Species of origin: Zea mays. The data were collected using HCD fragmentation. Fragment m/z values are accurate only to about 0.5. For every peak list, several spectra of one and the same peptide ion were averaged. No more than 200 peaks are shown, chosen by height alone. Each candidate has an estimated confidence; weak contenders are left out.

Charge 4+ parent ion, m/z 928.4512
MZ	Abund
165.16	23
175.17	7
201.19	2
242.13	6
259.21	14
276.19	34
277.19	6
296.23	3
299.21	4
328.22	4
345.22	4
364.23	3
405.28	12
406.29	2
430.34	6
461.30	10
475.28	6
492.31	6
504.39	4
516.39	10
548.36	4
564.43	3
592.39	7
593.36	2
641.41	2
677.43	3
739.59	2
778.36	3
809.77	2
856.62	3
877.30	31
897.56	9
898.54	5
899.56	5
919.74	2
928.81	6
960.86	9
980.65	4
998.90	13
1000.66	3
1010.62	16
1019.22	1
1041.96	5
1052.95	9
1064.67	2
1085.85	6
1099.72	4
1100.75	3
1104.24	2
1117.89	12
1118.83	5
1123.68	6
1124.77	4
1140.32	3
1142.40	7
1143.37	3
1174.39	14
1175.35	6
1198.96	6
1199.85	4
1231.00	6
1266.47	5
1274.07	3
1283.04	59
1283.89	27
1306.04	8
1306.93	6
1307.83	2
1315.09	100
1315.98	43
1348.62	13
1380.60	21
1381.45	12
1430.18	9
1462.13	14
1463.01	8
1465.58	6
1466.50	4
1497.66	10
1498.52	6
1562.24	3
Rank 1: FQESPEAYMPAIIAQDRDQLM[Oxidation]HLLTYETVER
Certainty: 0.99
Next best: nothing close
Modifications: oxidation on M21; Monoisotopic mass: 3709.7756 Da; Intensity explained: 43%; Bond coverage: 17 of 30; Protein: Chorismate mutase 1, chloroplastic (CM1, B4FNK8); Protein positions: 220-250; Protein's organism: Zea mays
Explained peaks: 175.17 -> y1; 259.21 -> b2-NH3; 276.19 -> b2; 405.28 -> b3; 406.29 -> b3 iso1; 475.28 -> b4-NH3; 492.31 -> b4; 504.39 -> y4; 778.36 -> y6-H2O; 897.56 -> y7; 898.54 -> y7 iso1; 960.86 -> y15(2+); 998.90 -> y25(3+); 1010.62 -> y8; 1117.89 -> y18(2+); 1123.68 -> y9; 1124.77 -> y9 iso1; 1174.39 -> y19(2+); 1231.00 -> y20(2+); 1266.47 -> y21(2+); 1315.09 -> y22(2+); 1380.60 -> y23(2+); 1462.13 -> y24(2+); 1497.66 -> y25(2+)